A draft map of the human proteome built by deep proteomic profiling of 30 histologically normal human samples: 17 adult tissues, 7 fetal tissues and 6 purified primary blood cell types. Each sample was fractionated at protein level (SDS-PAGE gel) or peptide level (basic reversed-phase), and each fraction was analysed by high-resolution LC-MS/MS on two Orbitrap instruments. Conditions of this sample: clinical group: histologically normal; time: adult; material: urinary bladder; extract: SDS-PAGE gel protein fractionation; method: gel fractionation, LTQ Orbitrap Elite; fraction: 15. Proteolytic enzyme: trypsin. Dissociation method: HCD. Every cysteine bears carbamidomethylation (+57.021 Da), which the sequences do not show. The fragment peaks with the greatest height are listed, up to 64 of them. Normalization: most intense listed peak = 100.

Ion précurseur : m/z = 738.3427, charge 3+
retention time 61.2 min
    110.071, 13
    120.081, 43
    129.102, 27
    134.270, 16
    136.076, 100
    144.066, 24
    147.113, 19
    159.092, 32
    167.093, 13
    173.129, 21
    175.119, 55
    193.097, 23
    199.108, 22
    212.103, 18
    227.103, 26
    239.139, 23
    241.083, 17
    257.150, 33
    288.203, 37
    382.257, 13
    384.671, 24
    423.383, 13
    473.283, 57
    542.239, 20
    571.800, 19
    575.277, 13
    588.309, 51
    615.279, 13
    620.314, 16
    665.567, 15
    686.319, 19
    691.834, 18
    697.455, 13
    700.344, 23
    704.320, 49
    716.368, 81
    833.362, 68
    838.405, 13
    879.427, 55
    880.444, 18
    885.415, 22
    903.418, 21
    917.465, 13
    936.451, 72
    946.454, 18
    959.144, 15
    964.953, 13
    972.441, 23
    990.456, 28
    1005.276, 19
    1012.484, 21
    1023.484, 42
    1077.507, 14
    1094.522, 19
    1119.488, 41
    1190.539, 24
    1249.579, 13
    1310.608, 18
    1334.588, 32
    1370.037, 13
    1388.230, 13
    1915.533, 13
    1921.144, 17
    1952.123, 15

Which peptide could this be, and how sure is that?
[Acetyl]-ELEDRFASEASGYQDNIAR
Match probability: 99%

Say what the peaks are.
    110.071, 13 unknown
    120.081, 43 imm(F)
    129.102, 27 unknown
    134.270, 16 unknown
    136.076, 100 imm(Y)
    144.066, 24 a1
    147.113, 19 unknown
    159.092, 32 unknown
    167.093, 13 unknown
    173.129, 21 unknown
    175.119, 55 y1
    193.097, 23 unknown
    199.108, 22 unknown
    212.103, 18 unknown
    227.103, 26 unknown
    239.139, 23 unknown
    241.083, 17 unknown
    257.150, 33 a2
    288.203, 37 unknown
    382.257, 13 unknown
    384.671, 24 unknown
    423.383, 13 unknown
    473.283, 57 y4
    542.239, 20 unknown
    571.800, 19 unknown
    575.277, 13 unknown
    588.309, 51 y5
    615.279, 13 unknown
    620.314, 16 unknown
    665.567, 15 unknown
    686.319, 19 unknown
    691.834, 18 unknown
    697.455, 13 unknown
    700.344, 23 unknown
    704.320, 49 unknown
    716.368, 81 y6
    833.362, 68 unknown
    838.405, 13 unknown
    879.427, 55 y7
    880.444, 18 unknown
    885.415, 22 b7-18
    903.418, 21 b7
    917.465, 13 unknown
    936.451, 72 y8
    946.454, 18 unknown
    959.144, 15 unknown
    964.953, 13 unknown
    972.441, 23 b8-18
    990.456, 28 b8
    1005.276, 19 unknown
    1012.484, 21 y18-18^2
    1023.484, 42 y9
    1077.507, 14 y10-17
    1094.522, 19 y10
    1119.488, 41 b9
    1190.539, 24 b10
    1249.579, 13 unknown
    1310.608, 18 y12
    1334.588, 32 b12
    1370.037, 13 unknown
    1388.230, 13 unknown
    1915.533, 13 unknown
    1921.144, 17 unknown
    1952.123, 15 unknown

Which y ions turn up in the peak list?
y1, y4, y5, y6, y7, y8, y9, y10 and y12.

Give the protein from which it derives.
Desmin (DES, P17661), residues 351 to 369.

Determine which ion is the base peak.
The ion at m/z 136.076 is imm(Y), corresponding to the immonium ion of tyrosine.

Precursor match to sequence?
From the calculated m/z, 738.3417, an error of +1.4 ppm follows.